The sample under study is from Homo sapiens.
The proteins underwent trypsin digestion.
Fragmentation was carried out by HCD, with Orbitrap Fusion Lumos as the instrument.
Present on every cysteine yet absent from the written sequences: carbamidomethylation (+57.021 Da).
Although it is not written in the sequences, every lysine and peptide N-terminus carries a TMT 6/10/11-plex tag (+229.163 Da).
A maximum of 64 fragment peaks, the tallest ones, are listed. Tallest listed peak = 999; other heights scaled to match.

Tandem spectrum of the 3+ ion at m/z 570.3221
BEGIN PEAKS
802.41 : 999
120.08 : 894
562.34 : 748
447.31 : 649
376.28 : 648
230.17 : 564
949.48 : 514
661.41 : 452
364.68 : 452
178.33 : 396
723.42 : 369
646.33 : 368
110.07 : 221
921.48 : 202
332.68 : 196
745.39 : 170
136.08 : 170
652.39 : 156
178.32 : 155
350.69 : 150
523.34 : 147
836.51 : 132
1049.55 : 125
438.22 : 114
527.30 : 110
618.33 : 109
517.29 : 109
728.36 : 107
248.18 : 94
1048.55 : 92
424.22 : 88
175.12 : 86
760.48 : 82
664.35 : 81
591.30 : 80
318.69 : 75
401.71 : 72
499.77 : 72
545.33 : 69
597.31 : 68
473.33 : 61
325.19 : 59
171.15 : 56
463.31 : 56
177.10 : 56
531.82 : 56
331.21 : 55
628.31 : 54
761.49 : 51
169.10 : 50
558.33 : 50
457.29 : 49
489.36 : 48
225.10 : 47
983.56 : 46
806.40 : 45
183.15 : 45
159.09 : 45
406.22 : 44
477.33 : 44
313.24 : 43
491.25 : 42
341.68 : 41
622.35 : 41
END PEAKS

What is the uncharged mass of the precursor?
1707.944 Da, found by subtracting 1.00728 from the m/z and multiplying the difference by 3.

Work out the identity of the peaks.
376.28 y1+
447.31 y2+
562.34 y3+
661.41 y4+
760.48 y5+
331.21 b1+
517.29 b3+
646.33 b4+
745.39 b5+
802.41 b6+
949.48 b7+
1048.55 b8+
628.31 b4-H2O+
618.33 a4+
921.48 a7+
120.08 imm F
230.17 tag ion

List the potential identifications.
#1 TGEEVGFVVDAK 99%

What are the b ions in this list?
b1, b3, b4, b5, b6, b7 and b8.

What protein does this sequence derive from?
Filamin-B (FLNB, O75369), residues 1630 to 1641.